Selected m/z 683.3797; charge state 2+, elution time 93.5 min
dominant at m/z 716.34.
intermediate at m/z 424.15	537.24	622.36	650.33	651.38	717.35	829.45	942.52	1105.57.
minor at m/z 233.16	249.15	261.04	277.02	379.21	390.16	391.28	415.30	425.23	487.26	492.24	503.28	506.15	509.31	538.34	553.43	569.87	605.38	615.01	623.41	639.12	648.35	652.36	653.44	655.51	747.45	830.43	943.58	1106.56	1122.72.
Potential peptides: {"FIYLLPLDM[+15.9949]PK": "high, 99%"}
PTMs: oxidation on M9
Calculated mass: 1364.7414 Da
Precursor error: +2.5 ppm
Backbone bonds with an ion: 6 of 10
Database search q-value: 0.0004
Protein: Uncharacterized protein (mhp493, Q600G2)
Position in protein: 148-158
Assigned peaks: 716.34 [y6+] | 650.33 [b5+] | 829.45 [y7+] | 537.24 [b4+] | 717.35 [y6+ 13C] | 622.36 [a5+] | 1105.57 [y9+] | 424.15 [b3+] | 651.38 [b5+ 13C] | 942.52 [y8+] | 509.31 [a4+] | 830.43 [y7+ 13C] | 553.43 [y9++] | 1106.56 [y9+ 13C] | 233.16 [a2+] | 538.34 [b4+ 13C] | 261.04 [b2+] | 943.58 [y8+ 13C] | 506.15 [y4+] | 425.23 [b3+ 13C] | 747.45 [b6+]

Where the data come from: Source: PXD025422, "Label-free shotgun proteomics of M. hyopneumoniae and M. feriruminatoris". Species listed for the study: Mesomycoplasma hyopneumoniae 232 and Mycoplasma feriruminatoris. Protein digestion was performed with trypsin. Fragmentation by CID; spectra measured on LTQ Orbitrap Velos. Fragment m/z values are accurate only to about 0.5.